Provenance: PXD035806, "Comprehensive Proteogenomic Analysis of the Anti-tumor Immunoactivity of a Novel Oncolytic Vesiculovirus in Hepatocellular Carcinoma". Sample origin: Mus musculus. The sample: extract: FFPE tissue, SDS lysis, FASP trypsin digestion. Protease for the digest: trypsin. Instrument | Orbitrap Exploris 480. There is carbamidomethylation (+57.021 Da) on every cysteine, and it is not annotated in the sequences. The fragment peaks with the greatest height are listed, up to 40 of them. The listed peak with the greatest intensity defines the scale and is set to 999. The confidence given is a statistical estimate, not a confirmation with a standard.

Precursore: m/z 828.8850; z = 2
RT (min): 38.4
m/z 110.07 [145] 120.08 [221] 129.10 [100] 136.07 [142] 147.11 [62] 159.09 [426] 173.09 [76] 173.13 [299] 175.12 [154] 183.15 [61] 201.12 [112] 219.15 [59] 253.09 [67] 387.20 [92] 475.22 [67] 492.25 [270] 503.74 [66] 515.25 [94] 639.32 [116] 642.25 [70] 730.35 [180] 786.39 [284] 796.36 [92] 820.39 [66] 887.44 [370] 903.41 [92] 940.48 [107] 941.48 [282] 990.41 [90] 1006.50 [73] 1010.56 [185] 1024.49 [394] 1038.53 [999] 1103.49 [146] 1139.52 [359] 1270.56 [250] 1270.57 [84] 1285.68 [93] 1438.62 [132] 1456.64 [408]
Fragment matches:
110.07	H immonium
120.08	F immonium
136.07	Y immonium
159.09	W immonium
173.13	a2
175.12	y1
201.12	b2
253.09	int(DH)
387.20	b3
475.22	y4-NH3
492.25	y4
503.74	y8-H2O++
639.32	y5
786.39	y6
887.44	y7
1024.49	y8
1139.52	y9
1270.57	y10
1438.62	y11-H2O
1456.64	y11
Peptide: TVWMDHTFFPGYR
Confidence in the match: firm, 99%
Also possible: none
Elemental formula: C79H105N19O19S
Precursor mass error: -0.0 ppm
Cleavages seen: 9 of 12
From protein: Xanthine dehydrogenase/oxidase (Xdh, Q00519)
Position in protein: 384-396
Organism: Mus musculus
Residues whose order the peaks leave open: T1-V2, P10-Y12